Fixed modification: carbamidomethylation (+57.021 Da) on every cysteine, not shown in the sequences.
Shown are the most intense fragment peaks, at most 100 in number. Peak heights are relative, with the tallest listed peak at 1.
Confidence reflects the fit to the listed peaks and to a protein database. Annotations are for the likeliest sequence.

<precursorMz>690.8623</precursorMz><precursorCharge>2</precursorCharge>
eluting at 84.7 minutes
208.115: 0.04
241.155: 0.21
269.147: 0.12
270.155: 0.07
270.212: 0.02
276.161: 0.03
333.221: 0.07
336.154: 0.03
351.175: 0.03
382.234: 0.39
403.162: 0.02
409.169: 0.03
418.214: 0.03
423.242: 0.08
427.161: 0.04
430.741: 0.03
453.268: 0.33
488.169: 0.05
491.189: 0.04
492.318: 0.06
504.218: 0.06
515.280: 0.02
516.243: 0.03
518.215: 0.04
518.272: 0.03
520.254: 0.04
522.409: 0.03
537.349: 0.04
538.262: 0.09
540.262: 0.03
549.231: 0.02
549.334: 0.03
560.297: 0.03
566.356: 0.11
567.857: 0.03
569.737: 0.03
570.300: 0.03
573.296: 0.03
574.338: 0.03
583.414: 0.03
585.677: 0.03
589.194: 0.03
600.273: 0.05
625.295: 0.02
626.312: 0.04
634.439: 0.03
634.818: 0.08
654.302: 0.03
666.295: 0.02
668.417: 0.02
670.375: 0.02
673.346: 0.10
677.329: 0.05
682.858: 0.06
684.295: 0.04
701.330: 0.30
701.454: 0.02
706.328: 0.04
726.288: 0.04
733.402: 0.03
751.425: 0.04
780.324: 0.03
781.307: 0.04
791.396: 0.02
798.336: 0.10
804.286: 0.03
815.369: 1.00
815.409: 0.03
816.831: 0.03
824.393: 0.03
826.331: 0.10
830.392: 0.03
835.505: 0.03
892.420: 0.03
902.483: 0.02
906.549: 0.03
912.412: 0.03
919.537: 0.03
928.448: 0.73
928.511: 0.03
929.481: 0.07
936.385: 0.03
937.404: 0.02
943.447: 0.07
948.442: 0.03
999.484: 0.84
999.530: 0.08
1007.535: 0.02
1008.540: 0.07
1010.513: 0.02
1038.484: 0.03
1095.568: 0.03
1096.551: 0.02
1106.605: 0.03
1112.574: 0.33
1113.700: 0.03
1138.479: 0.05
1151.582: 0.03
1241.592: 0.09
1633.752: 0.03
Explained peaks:
m/z 815.369: b7
m/z 999.484: b9
m/z 928.448: b8
m/z 1112.574: b10
m/z 566.356: y5
Best candidate: LEDCSPLLALLH 25%
Measured neutral mass: 1379.710 Da

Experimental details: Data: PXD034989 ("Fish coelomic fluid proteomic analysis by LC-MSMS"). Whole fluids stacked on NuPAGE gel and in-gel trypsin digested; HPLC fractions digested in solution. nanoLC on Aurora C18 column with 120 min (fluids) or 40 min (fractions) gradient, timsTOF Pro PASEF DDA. Cleavage enzyme: trypsin. What were the spectra measured on? timsTOF Pro.